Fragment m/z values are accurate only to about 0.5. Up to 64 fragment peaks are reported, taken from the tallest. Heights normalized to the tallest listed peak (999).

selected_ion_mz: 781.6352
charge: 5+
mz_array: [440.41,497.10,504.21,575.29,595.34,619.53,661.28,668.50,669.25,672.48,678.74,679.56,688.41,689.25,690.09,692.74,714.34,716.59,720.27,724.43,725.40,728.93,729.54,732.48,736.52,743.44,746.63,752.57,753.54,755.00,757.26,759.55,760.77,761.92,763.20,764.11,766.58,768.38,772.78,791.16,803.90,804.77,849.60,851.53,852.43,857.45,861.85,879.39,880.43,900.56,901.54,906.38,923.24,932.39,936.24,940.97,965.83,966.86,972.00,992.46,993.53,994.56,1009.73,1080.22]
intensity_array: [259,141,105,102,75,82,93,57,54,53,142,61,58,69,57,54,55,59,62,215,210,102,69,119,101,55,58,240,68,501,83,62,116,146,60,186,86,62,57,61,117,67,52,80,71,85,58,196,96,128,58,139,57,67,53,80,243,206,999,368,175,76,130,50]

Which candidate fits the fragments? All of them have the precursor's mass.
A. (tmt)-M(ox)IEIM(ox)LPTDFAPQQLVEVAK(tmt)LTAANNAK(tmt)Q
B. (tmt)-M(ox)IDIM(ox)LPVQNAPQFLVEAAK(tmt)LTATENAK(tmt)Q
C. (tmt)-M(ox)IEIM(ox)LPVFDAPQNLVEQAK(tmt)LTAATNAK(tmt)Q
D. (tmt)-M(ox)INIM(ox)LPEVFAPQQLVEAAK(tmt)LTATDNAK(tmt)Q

Candidate C.

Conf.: very high, 99%
Peak identities: 972.00 -> y23^3, 992.46 -> b6, 752.57 -> y10^2, 879.39 -> b5, 993.53 -> b6 isotope, 906.38 -> y21^3, 732.48 -> b4, 504.21 -> y2, 575.29 -> y3, 880.43 -> b5 isotope, 932.39 -> y7